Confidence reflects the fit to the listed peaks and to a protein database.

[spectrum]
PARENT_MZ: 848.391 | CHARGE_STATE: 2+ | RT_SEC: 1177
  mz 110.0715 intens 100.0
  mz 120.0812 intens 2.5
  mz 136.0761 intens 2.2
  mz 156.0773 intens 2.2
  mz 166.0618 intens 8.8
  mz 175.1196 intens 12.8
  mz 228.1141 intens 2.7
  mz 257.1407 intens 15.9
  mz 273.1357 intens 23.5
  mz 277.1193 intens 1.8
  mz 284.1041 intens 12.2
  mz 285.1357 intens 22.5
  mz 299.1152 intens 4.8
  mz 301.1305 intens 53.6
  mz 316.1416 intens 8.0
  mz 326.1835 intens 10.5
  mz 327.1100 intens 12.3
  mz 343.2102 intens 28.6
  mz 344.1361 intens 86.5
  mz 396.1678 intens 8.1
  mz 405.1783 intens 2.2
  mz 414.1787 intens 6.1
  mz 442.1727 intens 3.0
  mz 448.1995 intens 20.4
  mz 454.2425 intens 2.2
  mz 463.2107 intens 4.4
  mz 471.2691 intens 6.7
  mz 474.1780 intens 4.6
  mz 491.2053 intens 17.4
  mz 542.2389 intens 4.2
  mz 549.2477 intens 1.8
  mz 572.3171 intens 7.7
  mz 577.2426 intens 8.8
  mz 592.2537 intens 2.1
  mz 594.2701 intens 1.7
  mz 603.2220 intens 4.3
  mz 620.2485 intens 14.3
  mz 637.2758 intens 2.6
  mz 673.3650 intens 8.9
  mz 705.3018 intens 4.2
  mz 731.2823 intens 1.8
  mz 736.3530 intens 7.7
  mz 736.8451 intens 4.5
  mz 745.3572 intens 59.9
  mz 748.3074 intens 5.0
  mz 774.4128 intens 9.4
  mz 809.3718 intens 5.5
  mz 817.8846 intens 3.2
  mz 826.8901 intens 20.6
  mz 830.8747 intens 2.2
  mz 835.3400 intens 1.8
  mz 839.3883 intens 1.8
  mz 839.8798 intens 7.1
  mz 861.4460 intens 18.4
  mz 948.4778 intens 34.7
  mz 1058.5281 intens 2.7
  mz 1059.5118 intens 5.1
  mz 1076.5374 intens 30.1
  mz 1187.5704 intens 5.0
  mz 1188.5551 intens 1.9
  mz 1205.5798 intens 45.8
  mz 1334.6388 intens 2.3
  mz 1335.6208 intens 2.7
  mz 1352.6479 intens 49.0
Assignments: H immonium (110.0715), F immonium (120.0812), Y immonium (136.0761), y1+ (175.1196), int HF-CO (257.1407), int FE (277.1193), int HF (285.1357), a2+ (316.1416), y3-NH3+ (326.1835), y3+ (343.2102), b2+ (344.1361), int HFE-H2O (396.1678), int FEQ (405.1783), int HFE (414.1787), y4-NH3+ (454.2425), a3+ (463.2107), y4+ (471.2691), b3+ (491.2053), int HFEQ (542.2389), y5+ (572.3171), a4+ (592.2537), b4+ (620.2485), y6+ (673.3650), b5-NH3+ (731.2823), y13-H2O++ (736.3530), y13-NH3++ (736.8451), y13++ (745.3572), b5+ (748.3074), y7+ (774.4128), b6+ (835.3400), p-H2O++ (839.3883), p-NH3++ (839.8798), y8+ (861.4460), y9+ (948.4778), y10-H2O+ (1058.5281), y10-NH3+ (1059.5118), y10+ (1076.5374), y11-H2O+ (1187.5704), y11-NH3+ (1188.5551), y11+ (1205.5798), y12-H2O+ (1334.6388), y12-NH3+ (1335.6208), y12+ (1352.6479)
Putative peptide: [+43.0058]-YHFEQSSTTTQPAR
Confidence in the match: 85%
Elemental formula: C72H106N22O26; Calculated monoisotopic mass: 1694.7649 Da; Explained intensity: 77%; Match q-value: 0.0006; Stretches of unproven order: P12-A13

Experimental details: Digestion protease: trypsin. The data were collected using HCD fragmentation.